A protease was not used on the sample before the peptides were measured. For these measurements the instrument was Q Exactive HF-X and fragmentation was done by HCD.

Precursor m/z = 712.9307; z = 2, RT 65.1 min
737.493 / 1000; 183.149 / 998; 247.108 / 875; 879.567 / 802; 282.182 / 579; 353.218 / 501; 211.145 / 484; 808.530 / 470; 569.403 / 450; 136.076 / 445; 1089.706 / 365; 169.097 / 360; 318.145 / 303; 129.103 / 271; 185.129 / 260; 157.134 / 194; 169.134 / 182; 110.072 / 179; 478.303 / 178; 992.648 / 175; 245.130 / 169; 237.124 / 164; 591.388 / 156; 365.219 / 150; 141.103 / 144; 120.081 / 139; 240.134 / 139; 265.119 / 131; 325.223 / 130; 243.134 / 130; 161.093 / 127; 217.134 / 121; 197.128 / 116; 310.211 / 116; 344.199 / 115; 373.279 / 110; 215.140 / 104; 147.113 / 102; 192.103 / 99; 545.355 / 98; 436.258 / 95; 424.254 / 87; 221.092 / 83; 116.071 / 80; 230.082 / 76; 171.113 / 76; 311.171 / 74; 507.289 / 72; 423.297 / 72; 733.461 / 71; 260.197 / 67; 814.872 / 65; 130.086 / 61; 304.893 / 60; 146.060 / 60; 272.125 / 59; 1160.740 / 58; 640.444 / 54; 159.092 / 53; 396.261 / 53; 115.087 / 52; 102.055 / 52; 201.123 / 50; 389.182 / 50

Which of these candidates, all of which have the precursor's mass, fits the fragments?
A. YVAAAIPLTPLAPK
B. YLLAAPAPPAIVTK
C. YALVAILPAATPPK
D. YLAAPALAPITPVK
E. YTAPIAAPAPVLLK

The peptide is YTAPIAAPAPVLLK (E). The matched b and y ions number 1 for A, 1 for B, 1 for C, 1 for D and 13 for E.

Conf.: secure, 99%
Assigned peaks: 147.113 y1+ +K, 260.197 y2+ +L, 373.279 y3+ +L, 569.403 y5+ +PV, 640.444 y6+ +A, 737.493 y7+ +P, 808.530 y8+ +A, 879.567 y9+ +A, 992.648 y10+ +I, 1089.706 y11+ +P, 545.355 y11++, 1160.740 y12+ +A, 265.119 b2+ +YT, 129.103 y1-H2O+, 130.086 y1-NH3+, 396.261 y8-NH3++, 247.108 b2-H2O+, 318.145 b3-H2O+, 237.124 a2+, 141.103 internal-AP-CO, 157.134 internal-IA-CO, 169.097 internal-AP, 169.134 internal-PV-CO, 183.149 internal-PI-CO, 185.129 internal-IA, 197.128 internal-PV, 211.145 internal-PI, 240.134 internal-AAP, 282.182 internal-API, 310.211 internal-PVL, 311.171 internal-AAPA, 353.218 internal-APIA, 365.219 internal-PAPV, 423.297 internal-PVLL, 478.303 internal-PAPVL, 591.388 internal-PAPVLL, 136.076 Imm-Y